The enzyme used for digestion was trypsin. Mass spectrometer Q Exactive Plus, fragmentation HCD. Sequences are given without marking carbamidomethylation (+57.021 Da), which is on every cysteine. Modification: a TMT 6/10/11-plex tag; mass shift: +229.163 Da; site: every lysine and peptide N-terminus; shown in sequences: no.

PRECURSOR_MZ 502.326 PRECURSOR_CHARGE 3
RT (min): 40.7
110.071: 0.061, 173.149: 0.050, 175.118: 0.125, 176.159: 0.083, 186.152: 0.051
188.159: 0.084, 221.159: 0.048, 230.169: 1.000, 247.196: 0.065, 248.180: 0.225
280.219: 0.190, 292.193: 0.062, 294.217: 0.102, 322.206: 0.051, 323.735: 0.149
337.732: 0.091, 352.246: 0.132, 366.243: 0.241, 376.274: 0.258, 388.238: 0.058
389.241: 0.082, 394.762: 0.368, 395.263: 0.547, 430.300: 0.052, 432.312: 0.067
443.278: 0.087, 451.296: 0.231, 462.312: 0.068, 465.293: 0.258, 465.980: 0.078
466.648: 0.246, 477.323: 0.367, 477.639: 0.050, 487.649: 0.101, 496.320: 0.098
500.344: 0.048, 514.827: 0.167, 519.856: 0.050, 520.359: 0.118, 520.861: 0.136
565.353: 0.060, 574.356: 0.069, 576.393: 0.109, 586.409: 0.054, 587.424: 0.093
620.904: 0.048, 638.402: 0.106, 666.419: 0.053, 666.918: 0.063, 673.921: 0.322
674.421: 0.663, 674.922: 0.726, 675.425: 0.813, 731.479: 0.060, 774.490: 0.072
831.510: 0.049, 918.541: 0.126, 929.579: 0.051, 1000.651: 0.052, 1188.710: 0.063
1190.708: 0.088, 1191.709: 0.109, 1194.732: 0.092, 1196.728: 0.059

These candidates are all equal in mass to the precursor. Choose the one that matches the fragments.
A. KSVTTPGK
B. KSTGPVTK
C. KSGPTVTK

It's C: KSGPTVTK. Matched b and y ion counts: 7 for A, 12 for B and 15 for C.

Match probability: 99%
Labelled peaks:
| m/z | ion |
|---|---|
| 230.169 | cleaved tag |
| 294.217 | b(1)^2 |
| 337.732 | b(2)^2 |
| 366.243 | b(3)^2 |
| 376.274 | y(1) |
| 465.293 | b(5)^2 |
| 477.323 | y(2) |
| 496.320 | precursor-H2O^3 |
| 514.827 | b(6)^2 |
| 565.353 | b(7)^2 |
| 576.393 | y(3) |
| 587.424 | b(1) |
| 731.479 | b(3) |
| 774.490 | y(5) |
| 831.510 | y(6) |
| 918.541 | y(7) |
| 929.579 | b(5) |